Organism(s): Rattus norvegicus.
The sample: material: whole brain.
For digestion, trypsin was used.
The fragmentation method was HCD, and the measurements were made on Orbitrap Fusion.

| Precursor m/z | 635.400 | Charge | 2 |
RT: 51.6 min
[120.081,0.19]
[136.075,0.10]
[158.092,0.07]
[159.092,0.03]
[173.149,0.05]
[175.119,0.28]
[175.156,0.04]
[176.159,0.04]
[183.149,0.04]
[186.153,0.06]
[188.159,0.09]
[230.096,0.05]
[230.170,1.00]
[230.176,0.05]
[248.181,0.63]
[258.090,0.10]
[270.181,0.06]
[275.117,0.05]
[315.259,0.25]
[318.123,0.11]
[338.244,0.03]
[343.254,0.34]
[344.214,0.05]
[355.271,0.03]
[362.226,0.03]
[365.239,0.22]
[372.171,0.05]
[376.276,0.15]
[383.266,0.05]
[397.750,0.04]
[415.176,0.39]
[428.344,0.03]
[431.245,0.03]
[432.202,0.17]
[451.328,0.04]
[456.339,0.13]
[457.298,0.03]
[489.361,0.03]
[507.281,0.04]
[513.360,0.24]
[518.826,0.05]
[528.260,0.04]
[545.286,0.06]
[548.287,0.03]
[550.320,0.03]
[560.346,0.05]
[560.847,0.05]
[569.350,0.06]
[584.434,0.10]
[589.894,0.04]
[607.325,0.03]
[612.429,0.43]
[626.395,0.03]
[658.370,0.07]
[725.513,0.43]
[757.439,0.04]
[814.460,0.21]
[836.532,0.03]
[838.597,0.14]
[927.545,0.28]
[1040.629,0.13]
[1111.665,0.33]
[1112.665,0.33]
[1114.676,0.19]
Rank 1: [+229.1629]-LLGVLLPC[+57.0215]R
Confidence: confident
PTMs: a TMT 6/10/11-plex tag on the N-terminus and carbamidomethylation on C8; Intensity explained: 59%; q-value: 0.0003; Source protein: [Pyruvate dehydrogenase [acetyl-transferring]]-phosphatase 2, mitochondrial (Pdp2, O88484); Taxon: Rattus norvegicus; Stretches of unproven order: P7-C8
Explained peaks:
- 158.09: y1-NH3
- 175.12: y1
- 230.10: PC[+57.0215]-CO internal
- 230.17: intact tag
- 258.09: PC[+57.0215] internal
- 270.18: LGV internal
- 315.26: a1
- 318.12: y2-NH3
- 343.25: b1
- 383.27: LGVL internal
- 415.18: y3-NH3
- 428.34: a2
- 432.20: y3
- 456.34: b2
- 513.36: b3
- 528.26: y4-NH3
- 545.29: y4
- 584.43: a4
- 612.43: b4
- 626.40: precursor-H2O(2+)
- 658.37: y5
- 725.51: b5
- 757.44: y6
- 814.46: y7
- 838.60: b6
- 927.55: y8